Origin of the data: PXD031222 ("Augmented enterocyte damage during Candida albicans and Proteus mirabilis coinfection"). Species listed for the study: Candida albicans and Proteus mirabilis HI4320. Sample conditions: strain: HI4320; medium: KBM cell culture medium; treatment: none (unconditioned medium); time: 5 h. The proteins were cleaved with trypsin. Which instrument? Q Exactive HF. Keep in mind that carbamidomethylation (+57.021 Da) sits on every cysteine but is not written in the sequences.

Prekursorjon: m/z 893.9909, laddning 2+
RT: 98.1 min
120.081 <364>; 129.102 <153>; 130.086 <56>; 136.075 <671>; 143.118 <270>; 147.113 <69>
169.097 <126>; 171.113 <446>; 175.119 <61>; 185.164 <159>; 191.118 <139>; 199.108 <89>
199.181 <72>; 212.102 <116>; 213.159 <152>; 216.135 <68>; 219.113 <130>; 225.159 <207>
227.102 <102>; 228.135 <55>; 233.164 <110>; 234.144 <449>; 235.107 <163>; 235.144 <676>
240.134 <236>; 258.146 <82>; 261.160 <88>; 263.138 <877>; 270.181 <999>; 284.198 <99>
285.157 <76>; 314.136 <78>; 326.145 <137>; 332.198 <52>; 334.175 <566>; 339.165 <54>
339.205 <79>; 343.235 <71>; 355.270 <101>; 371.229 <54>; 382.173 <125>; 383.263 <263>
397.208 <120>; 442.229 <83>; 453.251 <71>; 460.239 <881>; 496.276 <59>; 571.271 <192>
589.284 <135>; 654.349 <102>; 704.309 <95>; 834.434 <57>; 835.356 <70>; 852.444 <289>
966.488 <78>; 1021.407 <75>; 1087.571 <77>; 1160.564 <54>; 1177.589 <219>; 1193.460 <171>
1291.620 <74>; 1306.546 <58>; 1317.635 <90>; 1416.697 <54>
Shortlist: {"GIVIINPNNPTGTVYSK": "99%"}
PTMs: none
Molecular formula: C80H131N21O25
Theoretical neutral mass: 1785.9625 Da
Precursor error: +2.7 ppm
Matched intensity: 42%
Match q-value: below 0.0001
Protein: Glutamate-pyruvate aminotransferase AlaA (PMI1765, B4EZD3)
Organism: Proteus mirabilis
Order not shown by the fragments: G1-I2, P7-N8, P10-T11, G12-T13
Ions assigned:
129.102  y1-H2O
130.086  y1-NH3
136.075  imm. Y
143.118  a2
147.113  y1
171.113  b2
216.135  y2-H2O
234.144  y2
240.134  internal GTV-H2O
258.146  internal GTV
270.181  b3
326.145  internal NPN
355.270  a4
383.263  b4
397.208  y3
496.276  y4
654.349  y6
834.434  y8-H2O
852.444  y8
966.488  y9
1160.564  y11-NH3
1177.589  y11
1291.620  y12
Further peaks fit a co-eluting peptide: VYAFLGDGEMDEPESK (2+), giving b2 263.138, b3 334.175, y4 460.239, y5 589.284, y6 704.309, y9 1021.407, y11 1193.460, y12 1306.546